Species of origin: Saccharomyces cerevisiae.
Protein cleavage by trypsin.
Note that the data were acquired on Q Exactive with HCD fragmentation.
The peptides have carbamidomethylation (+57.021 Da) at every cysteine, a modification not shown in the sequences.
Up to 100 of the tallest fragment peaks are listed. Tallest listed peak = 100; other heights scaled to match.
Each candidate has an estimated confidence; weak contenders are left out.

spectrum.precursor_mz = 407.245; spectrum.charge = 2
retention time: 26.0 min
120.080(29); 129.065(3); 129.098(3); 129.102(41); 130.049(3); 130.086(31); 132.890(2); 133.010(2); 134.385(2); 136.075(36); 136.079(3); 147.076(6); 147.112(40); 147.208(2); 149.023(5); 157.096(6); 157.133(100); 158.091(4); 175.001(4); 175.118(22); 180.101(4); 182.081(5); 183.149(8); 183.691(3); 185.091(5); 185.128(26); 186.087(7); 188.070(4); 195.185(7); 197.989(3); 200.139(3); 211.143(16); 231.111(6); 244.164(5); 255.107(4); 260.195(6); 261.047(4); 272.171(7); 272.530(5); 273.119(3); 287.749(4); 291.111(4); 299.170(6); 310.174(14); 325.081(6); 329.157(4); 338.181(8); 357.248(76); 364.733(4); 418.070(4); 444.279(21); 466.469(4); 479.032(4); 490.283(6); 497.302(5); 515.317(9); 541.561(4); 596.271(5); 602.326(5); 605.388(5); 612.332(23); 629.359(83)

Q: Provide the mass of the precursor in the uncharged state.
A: The calculation (m/z − 1.00728) × 2 returns 812.475 Da.

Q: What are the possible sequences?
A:
  ALNASPLK (99%)

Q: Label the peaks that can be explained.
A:
129.102	y1-18
130.086	y1-17
147.112	y1
157.096	int SP-28
157.133	a2
158.091	int NA-28
183.149	int PL-28
185.091	int SP
185.128	b2
186.087	int NA
211.143	int PL
255.107	int NAS-18
260.195	y2
273.119	int NAS
299.170	b3
357.248	y3
444.279	y4
497.302	y5-18
515.317	y5
612.332	y6-17
629.359	y6

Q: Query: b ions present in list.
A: b2 and b3.

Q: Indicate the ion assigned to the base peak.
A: m/z 157.133: a2, the first 2 residues (AL), charge 1+, minus CO.